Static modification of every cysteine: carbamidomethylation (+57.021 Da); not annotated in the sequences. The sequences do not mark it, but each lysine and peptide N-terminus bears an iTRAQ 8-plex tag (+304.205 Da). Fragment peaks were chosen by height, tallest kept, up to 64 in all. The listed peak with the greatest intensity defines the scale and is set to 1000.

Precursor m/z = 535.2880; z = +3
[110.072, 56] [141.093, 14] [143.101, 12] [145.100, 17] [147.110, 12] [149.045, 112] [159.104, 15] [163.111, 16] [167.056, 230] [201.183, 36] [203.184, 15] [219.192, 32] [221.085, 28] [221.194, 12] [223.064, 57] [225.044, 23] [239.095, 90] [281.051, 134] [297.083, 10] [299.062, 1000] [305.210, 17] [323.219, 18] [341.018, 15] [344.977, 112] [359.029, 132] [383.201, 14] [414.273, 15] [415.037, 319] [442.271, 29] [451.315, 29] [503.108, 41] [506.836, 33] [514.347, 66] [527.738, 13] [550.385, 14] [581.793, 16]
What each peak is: 451.315 y1 +K | 550.385 y2 +V | 581.793 y7++ | 442.271 b1 +H | 383.201 b4++ +HGE | 527.738 b6++ +CE | 414.273 a1 | 110.072 immonium H | 305.210 tag ion
Peptide call: HHGECEVK
Confidence in the match: very likely
Precursor error: +1.5 ppm | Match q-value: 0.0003 | Protein's organism: Penaeus vannamei | Precursor neutral mass: 1602.842 Da | Order not fixed by the main ion series: H2-E4, C5-E6

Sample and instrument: organism=Penaeus vannamei. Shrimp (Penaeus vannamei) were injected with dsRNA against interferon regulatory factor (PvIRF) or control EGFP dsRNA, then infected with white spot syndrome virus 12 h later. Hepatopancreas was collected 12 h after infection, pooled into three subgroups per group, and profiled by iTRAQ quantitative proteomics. Sample conditions: material: hepatopancreas; treatment: white spot syndrome virus infection; time: 12 h post infection. Proteolysis was carried out with trypsin. The data come from Q Exactive HF.